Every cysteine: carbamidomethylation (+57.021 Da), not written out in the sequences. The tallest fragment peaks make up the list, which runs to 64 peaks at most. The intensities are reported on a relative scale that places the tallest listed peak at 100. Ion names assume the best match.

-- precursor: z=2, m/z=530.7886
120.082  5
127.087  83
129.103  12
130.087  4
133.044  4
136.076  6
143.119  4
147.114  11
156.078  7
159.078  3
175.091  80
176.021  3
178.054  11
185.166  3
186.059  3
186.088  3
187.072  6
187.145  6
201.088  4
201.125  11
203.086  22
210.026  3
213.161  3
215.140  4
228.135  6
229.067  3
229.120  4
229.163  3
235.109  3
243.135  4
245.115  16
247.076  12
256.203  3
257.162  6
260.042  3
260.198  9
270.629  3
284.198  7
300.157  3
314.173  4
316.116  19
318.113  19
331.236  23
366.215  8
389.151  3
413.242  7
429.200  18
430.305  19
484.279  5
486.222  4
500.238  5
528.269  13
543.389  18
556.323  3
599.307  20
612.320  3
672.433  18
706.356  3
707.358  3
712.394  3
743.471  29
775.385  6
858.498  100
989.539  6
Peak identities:
147.11	y1
260.20	y2
331.24	y3
430.31	y4
543.39	y5
672.43	y6
743.47	y7
858.50	y8
989.54	y9
203.09	b2
318.11	b3
389.15	b4
129.10	y1-H2O
130.09	y1-NH3
175.09	a2
159.08	DA-CO internal
185.17	IV-CO internal
187.07	DA internal
201.09	AE internal
213.16	IV internal
215.14	EI-CO internal
243.14	EI internal
247.08	MD internal
284.20	IVA internal
314.17	AEI internal
316.12	DAE internal
413.24	AEIV internal
429.20	DAEI internal
Plausible peptides:
1) AMDAEIVALK - near certain, 99%
Formula: C46H81N11O15S
Mass error: -0.7 ppm
Cleavages seen: 9 of 9
Species: Kuenenia stuttgartiensis
Neutral mass: 1059.563 Da

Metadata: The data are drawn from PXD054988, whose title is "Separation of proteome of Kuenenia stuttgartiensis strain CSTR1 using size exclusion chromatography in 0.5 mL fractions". The sample derives from Candidatus Kuenenia stuttgartensis. Sample details: run type: fraction series; strain: CSTR1; material: cell extract; extract: size exclusion fraction F17 (0.5 mL); fraction: F17. The proteins were cleaved with trypsin. The measurements used Orbitrap Fusion as the mass spectrometer and HCD for fragmentation.